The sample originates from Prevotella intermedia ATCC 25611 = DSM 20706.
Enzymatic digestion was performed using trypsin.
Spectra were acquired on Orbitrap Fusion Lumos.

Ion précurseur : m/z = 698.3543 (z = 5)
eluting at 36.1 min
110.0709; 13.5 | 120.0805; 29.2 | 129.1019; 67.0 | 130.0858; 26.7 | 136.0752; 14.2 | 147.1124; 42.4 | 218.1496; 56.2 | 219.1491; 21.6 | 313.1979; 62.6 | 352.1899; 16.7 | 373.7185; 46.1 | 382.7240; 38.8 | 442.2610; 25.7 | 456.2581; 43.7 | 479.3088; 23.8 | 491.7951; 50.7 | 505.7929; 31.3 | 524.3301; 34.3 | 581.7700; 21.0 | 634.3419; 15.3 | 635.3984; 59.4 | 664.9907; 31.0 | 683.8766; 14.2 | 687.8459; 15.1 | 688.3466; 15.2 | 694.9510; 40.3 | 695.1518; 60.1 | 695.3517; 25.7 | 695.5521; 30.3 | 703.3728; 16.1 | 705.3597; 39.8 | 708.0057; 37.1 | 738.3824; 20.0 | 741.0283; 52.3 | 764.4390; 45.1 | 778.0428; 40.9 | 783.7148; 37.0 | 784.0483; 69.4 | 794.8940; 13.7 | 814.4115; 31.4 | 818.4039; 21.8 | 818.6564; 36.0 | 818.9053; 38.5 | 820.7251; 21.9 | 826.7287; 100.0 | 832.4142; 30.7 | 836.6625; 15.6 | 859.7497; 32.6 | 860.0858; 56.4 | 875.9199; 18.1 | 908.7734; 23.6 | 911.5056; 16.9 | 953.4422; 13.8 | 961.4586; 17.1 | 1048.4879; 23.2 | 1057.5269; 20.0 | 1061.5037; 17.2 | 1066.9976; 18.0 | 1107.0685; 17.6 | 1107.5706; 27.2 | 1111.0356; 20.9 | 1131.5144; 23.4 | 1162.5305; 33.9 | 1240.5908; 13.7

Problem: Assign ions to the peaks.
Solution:
120.0805	immonium F
129.1019	a2
130.0858	y1-NH3
136.0752	immonium Y
147.1124	y1
218.1496	y2
313.1979	b3
352.1899	y6^2+
373.7185	b7-H2O^2+
382.7240	b7^2+
456.2581	b8^2+
479.3088	int RPPK
505.7929	b9^2+
581.7700	y10^2+
634.3419	b11^2+
635.3984	b6
664.9907	y17^3+
683.8766	b12^2+
687.8459	y12^2+
688.3466	y12^2+ isotope
694.9510	precursor-NH3^5+
695.1518	precursor-NH3^5+ isotope
695.3517	precursor-NH3^5+ 2nd isotope
695.5521	precursor-NH3^5+ 3rd isotope
703.3728	y6
705.3597	b18^3+
708.0057	y18^3+
738.3824	b19^3+
741.0283	y19^3+
764.4390	b7
783.7148	y20^3+
784.0483	y20^3+ isotope
814.4115	y7-H2O
826.7287	y21^3+
832.4142	y7
859.7497	y22^3+
860.0858	y22^3+ isotope
908.7734	y23^3+
911.5056	b8
961.4586	y8
1048.4879	y9
1057.5269	b18^2+
1061.5037	y18^2+
1107.0685	b19^2+
1107.5706	b19^2+ isotope
1111.0356	y19^2+
1162.5305	y10

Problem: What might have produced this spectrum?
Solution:
1) GVRPPKEFVEQVESRPYDVLNSEEAREEAK (prob. 99%)